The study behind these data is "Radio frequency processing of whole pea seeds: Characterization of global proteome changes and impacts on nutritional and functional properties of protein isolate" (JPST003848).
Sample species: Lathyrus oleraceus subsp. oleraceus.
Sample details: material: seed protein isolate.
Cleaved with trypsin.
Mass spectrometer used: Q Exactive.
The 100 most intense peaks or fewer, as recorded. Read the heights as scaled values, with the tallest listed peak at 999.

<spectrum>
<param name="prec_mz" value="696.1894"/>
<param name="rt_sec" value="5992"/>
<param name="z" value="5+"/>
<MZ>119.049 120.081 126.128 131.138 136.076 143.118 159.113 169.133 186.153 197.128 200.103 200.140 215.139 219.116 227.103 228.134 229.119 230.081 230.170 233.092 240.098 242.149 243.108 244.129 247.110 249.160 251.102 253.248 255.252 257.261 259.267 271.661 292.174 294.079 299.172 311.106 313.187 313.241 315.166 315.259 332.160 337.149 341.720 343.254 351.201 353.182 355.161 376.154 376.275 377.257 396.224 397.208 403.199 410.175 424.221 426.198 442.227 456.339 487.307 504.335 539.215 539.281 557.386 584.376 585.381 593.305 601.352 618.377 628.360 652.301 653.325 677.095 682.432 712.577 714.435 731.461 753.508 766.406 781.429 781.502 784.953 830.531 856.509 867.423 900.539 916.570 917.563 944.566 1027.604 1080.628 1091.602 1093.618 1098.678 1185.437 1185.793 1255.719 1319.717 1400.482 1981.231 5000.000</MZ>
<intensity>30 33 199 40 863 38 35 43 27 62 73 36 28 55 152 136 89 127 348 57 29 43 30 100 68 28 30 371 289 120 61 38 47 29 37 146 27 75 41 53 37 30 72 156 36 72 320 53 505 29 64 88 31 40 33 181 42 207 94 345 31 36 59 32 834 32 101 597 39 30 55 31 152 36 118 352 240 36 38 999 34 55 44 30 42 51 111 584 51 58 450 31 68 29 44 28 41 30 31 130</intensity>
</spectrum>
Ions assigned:
- 376.275: y1
- 504.335: y2
- 618.377: y3
- 731.461: y4
- 830.531: y5
- 917.563: y6
- 1080.628: y7
- 343.254: b1
- 456.339: b2
- 585.381: b3
- 682.432: b4
- 781.502: b5
- 944.566: b6
- 1091.602: b7
- 1319.717: b9
- 487.307: y2-NH3
- 601.352: y3-NH3
- 714.435: y4-NH3
- 900.539: y6-NH3
- 1027.604: b7-CH4SO
- 1255.719: b9-CH4SO
- 315.259: a1
- 557.386: a3
- 753.508: a5
- 916.570: a6
- 169.133: internal PV-CO
- 197.128: internal PV
- 200.103: internal QA
- 200.140: internal LN-CO
- 219.116: internal M[Oxidation]V-CO
- 227.103: internal EP
- 228.134: internal LN
- 229.119: internal VE
- 233.092: internal YS-H2O
- 242.149: internal IQ
- 243.108: internal NQ
- 247.110: internal M[Oxidation]V
- 251.102: internal YS
- 299.172: internal ALGG
- 311.106: internal YM[Oxidation]
- 313.187: internal IQA
- 337.149: internal PEQ-H2O
- 355.161: internal PEQ
- 376.154: internal M[Oxidation]VE
- 410.175: internal VYM[Oxidation]
- 426.198: internal QAPE
- 442.227: internal EIQA
- 539.215: internal YM[Oxidation]VE
- 539.281: internal PEQAL
- 136.076: imm(Y)
- 230.170: whole tag
- 126.128: reporter ion
- 131.138: reporter ion
Possible peptides:
#1 [TMT6plex]-LLEPVYM[Oxidation]VEIQAPEQALGGIYSVLNQK[TMT6plex] - 99%
Molecular formula: C153[13C]8H260N34[15N]2O46S
Monoisotopic mass: 3475.9042 Da
Mass error: +1.8 ppm
Backbone bonds with an ion: 15 of 26
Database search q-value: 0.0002
Measured neutral mass: 3475.911 Da